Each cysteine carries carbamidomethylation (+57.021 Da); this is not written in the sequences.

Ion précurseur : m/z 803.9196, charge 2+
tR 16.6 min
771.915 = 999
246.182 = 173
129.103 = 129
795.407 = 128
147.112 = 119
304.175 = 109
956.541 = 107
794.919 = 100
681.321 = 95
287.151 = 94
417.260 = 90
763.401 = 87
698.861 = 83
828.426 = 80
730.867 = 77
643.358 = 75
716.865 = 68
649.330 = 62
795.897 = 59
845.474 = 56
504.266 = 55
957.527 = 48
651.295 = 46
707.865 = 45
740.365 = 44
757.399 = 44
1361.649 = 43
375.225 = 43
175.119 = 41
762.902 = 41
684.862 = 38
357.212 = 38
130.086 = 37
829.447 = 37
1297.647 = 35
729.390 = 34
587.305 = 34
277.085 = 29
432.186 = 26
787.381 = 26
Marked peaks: 771.915 (p-CH4SO 2+); 246.182 (y2); 129.103 (y1-H2O); 795.407 (p-NH3 2+); 147.112 (y1); 304.175 (b2); 956.541 (b8); 794.919 (p-H2O 2+); 681.321 (b11 2+); 287.151 (b2-NH3); 417.260 (b3); 828.426 (b7); 730.867 (b12 2+); 643.358 (b5); 504.266 (y4); 651.295 (y5); 740.365 (b6-NH3); 757.399 (b6); 1361.649 (b11); 375.225 (y3); 357.212 (y3-H2O); 130.086 (y1-NH3); 1297.647 (b11-CH4SO); 587.305 (y5-CH4SO); 277.085 (internal M[Oxidation]E)
Interpretation: FRLPENAKM[Oxidation]EEVK
Probability correct: 0.99
Modifications: oxidation on M9
Molecular formula: C70H115N19O22S
Backbone bonds with an ion: 10 of 12
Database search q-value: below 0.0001
Residues whose order the peaks leave open: F1-R2, P4-E5

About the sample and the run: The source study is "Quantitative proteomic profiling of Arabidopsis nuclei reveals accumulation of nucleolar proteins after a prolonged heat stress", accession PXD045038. Sampled organism(s): Arabidopsis thaliana. Sample conditions: strain: Col-0; material: seedling nuclei; time: 15-day-old seedlings; medium: MS medium with 1% sucrose; extract: nuclear protein extract. Digestion: trypsin. MS instrument: Q Exactive Plus.